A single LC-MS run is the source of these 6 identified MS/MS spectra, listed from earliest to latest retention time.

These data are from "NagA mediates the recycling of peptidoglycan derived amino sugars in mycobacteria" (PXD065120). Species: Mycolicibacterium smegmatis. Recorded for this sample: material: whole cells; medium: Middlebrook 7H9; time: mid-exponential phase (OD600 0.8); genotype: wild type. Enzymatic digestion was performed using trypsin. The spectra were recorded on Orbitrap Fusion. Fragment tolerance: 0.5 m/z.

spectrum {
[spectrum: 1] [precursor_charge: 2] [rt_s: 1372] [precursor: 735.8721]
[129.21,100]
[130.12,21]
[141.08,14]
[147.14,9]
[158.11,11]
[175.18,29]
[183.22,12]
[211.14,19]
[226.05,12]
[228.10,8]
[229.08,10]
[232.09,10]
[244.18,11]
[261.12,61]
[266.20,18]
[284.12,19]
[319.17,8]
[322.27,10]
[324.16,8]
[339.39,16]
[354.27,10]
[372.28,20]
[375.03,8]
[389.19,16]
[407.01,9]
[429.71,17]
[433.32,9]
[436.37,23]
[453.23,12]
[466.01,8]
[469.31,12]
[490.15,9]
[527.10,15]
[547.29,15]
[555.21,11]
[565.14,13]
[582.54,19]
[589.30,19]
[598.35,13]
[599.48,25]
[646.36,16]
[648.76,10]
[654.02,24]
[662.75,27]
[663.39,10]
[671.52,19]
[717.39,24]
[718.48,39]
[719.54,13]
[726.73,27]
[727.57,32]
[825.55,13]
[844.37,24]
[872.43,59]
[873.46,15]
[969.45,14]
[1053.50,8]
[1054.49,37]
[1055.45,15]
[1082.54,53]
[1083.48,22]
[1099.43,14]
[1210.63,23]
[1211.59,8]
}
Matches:
#1 C(cam)DRDVPEPLKNK (prob. 0.99)
Chemical formula: C61H103N19O21S; Error: -0.0 ppm
Peak identities:
| m/z | ion |
|---|---|
| 147.14 | y1 |
| 261.12 | y2 |
| 389.19 | y3 |
| 599.48 | y5 |
| 825.55 | y7 |
| 598.35 | y10++ |
| 547.29 | b4 |
| 646.36 | b5 |
| 872.43 | b7 |
| 969.45 | b8 |
| 1082.54 | b9 |
| 1210.63 | b10 |
| 129.21 | y1-H2O |
| 244.18 | y2-NH3 |
| 844.37 | a7 |
| 1054.49 | a9 |
| 372.28 | y3-NH3 or b6++ |
| 873.46 | b7 13C |
| 1083.48 | b9 13C |
| 1211.59 | b10 13C |

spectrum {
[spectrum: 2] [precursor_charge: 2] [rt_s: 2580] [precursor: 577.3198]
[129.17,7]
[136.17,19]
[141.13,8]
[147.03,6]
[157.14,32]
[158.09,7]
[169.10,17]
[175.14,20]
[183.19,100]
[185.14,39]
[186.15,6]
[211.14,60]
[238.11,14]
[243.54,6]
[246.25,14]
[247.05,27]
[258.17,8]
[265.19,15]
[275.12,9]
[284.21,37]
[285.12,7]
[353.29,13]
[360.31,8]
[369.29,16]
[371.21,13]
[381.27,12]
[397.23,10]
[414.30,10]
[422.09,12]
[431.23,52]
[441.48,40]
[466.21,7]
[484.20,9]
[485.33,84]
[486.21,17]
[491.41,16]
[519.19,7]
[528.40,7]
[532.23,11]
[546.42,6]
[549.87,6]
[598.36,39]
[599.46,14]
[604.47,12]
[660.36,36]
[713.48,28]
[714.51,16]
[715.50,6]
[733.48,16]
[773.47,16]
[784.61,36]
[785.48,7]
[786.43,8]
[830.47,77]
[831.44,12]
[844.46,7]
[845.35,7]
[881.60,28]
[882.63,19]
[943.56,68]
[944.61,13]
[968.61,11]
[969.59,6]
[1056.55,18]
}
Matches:
#1 PLIGINDGAGAR (prob. 0.90)
Chemical formula: C49H84N16O16; Error: -0.1 ppm
Peak identities:
| m/z | ion |
|---|---|
| 175.14 | y1 |
| 246.25 | y2 |
| 431.23 | y5 |
| 546.42 | y6 |
| 660.36 | y7 |
| 773.47 | y8 |
| 830.47 | y9 |
| 943.56 | y10 |
| 1056.55 | y11 |
| 211.14 | b2 |
| 381.27 | b4 |
| 157.14 | y1-H2O |
| 414.30 | y5-NH3 |
| 528.40 | y6-H2O |
| 183.19 | a2 |
| 353.29 | a4 |
| 466.21 | a5 |
| 831.44 | y9 13C |
| 944.61 | y10 13C |

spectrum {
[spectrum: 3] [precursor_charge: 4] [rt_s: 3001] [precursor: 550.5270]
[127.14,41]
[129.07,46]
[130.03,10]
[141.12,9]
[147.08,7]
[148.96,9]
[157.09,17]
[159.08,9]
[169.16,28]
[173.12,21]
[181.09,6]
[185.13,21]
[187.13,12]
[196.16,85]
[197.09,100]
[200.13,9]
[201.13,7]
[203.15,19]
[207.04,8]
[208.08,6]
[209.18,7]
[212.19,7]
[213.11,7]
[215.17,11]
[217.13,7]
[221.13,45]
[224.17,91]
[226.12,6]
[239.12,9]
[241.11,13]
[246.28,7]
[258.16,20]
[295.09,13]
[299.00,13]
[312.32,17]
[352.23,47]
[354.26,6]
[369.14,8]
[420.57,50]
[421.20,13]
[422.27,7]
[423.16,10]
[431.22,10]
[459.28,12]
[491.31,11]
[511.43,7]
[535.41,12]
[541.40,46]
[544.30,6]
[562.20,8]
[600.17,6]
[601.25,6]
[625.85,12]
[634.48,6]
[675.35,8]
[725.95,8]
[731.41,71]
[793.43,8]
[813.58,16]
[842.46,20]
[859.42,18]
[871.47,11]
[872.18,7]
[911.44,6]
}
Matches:
#1 AMIAAGVAGSHWEDQLASEKK (prob. 0.90)
Chemical formula: C95H151N27O31S; Error: -0.0 ppm
Peak identities:
| m/z | ion |
|---|---|
| 147.08 | y1 |
| 491.31 | y4 |
| 246.28 | y4++ |
| 562.20 | y5 |
| 675.35 | y6 |
| 793.43 | y14++ |
| 871.47 | y16++ |
| 203.15 | b2 |
| 129.07 | y1-H2O |
| 544.30 | y5-H2O |
| 185.13 | b2-H2O |
| 369.14 | b4-H2O |
| 258.16 | y2-NH3 or b6++ |
| 159.08 | Imm-W |

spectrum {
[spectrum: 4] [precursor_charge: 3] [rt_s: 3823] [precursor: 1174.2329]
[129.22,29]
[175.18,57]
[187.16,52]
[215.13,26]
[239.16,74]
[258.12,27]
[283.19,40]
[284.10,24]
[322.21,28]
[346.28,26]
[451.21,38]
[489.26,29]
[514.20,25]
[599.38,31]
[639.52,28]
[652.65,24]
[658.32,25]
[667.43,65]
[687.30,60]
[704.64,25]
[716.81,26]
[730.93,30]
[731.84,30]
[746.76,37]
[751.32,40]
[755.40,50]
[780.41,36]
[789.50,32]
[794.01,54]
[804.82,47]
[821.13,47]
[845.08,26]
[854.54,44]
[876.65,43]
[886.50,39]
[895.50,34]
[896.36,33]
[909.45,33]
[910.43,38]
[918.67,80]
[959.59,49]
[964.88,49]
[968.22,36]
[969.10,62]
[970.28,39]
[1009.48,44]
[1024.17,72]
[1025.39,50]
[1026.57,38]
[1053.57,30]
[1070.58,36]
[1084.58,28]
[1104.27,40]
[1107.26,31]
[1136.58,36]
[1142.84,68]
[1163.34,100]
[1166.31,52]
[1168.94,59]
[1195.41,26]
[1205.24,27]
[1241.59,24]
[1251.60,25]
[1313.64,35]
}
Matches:
#1 NAQEAHEAIRPAGDVFQTPGQLHSALDTDEFR (prob. 0.90)
Chemical formula: C151H230N46O52; Error: +0.0 ppm
Peak identities:
| m/z | ion |
|---|---|
| 175.18 | y1 |
| 322.21 | y2 |
| 451.21 | y3 |
| 667.43 | y5 |
| 895.50 | y7 |
| 1053.57 | y9 |
| 652.65 | y11++ |
| 716.81 | y12++ |
| 1136.58 | y31+++ |
| 514.20 | b5 |
| 780.41 | b7 |
| 730.93 | b14++ |
| 1166.31 | b22++ |
| 1313.64 | b25++ |
| 845.08 | b16-H2O++ |

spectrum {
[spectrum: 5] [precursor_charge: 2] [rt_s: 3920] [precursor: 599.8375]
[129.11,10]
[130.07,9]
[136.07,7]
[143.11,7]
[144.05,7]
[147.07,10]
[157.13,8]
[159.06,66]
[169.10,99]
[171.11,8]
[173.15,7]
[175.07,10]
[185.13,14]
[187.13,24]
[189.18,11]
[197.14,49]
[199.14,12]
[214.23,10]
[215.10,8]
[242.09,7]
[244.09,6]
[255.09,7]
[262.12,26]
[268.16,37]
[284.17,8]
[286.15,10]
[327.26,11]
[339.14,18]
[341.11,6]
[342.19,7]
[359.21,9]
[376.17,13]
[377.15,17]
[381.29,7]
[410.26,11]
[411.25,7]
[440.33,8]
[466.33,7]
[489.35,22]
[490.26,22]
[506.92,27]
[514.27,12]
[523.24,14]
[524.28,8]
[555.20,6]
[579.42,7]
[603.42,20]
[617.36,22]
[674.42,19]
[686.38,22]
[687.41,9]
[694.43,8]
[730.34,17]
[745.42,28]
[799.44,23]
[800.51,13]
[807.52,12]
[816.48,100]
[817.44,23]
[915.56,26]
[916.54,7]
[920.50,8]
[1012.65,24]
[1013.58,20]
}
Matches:
#1 SVPVAAALLDDK (prob. 0.99)
Chemical formula: C53H91N13O18; Error: -0.0 ppm
Peak identities:
| m/z | ion |
|---|---|
| 147.07 | y1 |
| 262.12 | y2 |
| 377.15 | y3 |
| 490.26 | y4 |
| 603.42 | y5 |
| 674.42 | y6 |
| 745.42 | y7 |
| 816.48 | y8 |
| 915.56 | y9 |
| 1012.65 | y10 |
| 506.92 | y10++ |
| 187.13 | b2 |
| 284.17 | b3 |
| 129.11 | y1-H2O |
| 244.09 | y2-H2O |
| 359.21 | y3-H2O |
| 799.44 | y8-NH3 |
| 169.10 | b2-H2O |
| 920.50 | b10-NH3 |
| 159.06 | a2 |
| 800.51 | y8-NH3 13C |
| 817.44 | y8 13C |
| 916.54 | y9 13C |

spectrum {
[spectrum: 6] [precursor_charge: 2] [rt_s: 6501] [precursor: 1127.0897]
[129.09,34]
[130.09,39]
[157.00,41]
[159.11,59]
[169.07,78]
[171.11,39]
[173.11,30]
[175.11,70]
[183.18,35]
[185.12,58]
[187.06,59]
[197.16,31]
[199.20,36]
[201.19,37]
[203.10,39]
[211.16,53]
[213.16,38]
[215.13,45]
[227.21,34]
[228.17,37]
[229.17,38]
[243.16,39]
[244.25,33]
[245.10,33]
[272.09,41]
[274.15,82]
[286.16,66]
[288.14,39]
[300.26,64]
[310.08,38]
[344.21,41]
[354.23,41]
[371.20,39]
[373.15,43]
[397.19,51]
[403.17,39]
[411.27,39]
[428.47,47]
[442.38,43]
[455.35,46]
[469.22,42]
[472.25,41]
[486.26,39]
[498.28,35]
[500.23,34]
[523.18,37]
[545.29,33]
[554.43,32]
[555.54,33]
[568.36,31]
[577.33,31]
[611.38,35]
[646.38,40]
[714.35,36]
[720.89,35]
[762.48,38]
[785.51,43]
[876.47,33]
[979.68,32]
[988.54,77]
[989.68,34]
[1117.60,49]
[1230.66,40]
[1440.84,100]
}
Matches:
#1 VGELDDLAPLLEGLTATGAGGQR (prob. 0.90)
Chemical formula: C96H161N27O35; Error: +0.0 ppm
Peak identities:
| m/z | ion |
|---|---|
| 175.11 | y1 |
| 545.29 | y6 |
| 646.38 | y7 |
| 988.54 | y11 |
| 1117.60 | y12 |
| 1230.66 | y13 |
| 1440.84 | y15 |
| 720.89 | y15++ |
| 286.16 | b3 |
| 129.09 | a2 |
| 989.68 | y11 13C |